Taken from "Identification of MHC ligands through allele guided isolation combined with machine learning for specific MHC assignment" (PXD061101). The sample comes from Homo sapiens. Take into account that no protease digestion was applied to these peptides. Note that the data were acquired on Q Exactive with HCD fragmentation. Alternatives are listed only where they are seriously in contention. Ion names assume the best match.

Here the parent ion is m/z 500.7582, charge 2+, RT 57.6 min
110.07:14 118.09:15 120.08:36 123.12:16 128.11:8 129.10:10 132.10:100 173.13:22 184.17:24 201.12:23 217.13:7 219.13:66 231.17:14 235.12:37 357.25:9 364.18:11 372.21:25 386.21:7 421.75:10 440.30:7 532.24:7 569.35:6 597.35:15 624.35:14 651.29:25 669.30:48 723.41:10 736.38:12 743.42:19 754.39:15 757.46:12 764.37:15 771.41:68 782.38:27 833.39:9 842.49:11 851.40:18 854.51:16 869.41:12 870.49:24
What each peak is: {"y1 +L": 132.10, "y2 +S": 219.13, "b2 +HP": 235.12, "b6": 669.30, "b7 +L": 782.38, "b8 +S": 869.41, "y2-18": 201.12, "b3-18": 364.18, "b6-18": 651.29, "b7-18": 764.37, "b8-18": 851.40, "a7": 754.39, "int(PFTGE)": 532.24, "immonium H": 110.07, "immonium F": 120.08}
Ranking:
1) HPFTGELSL [0.98]
Mods: none | Theoretical neutral mass: 999.5025 Da | Precursor error: -0.7 ppm | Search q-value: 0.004 | Source protein: Protocadherin-15 (PCDH15, Q96QU1) | Location: 868-876 | Residues whose order the peaks leave open: H1-P2, F3-E6